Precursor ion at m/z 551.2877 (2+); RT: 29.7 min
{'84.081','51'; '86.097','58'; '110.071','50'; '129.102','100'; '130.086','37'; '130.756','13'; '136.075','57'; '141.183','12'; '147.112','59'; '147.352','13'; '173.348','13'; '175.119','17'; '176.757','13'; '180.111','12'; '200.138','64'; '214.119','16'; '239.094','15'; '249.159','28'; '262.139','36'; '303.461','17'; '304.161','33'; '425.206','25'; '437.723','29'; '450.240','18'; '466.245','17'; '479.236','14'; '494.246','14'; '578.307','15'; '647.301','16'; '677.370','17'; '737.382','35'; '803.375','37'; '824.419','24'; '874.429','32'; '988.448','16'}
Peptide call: NLHNVVYDK
Match probability: 99%
Competing matches: none
Modified residues: none
Monoisotopic mass: 1100.5615 Da
Precursor error: -0.6 ppm
Share of listed intensity explained: 68%
Bonds covered: 7 of 8
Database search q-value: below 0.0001
Measured neutral mass: 1100.561 Da
Annotated peaks:
129.102,y1-H2O+
200.138,a2+
147.112,y1+
86.097,imm. L/I
136.075,imm. Y
84.081,imm. K-NH3
110.071,imm. H
130.086,y1-NH3+
262.139,y2+
737.382,y6+
874.429,y7+
437.723,y7++
425.206,y3+
677.370,b6+
214.119,internal-NV
578.307,b5+
479.236,b4+

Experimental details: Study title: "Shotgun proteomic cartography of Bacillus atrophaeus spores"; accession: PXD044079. Species of origin: Bacillus atrophaeus ATCC 9372. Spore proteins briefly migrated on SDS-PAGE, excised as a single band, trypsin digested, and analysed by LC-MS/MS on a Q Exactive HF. For digestion, trypsin was used. Instrument | Q Exactive HF.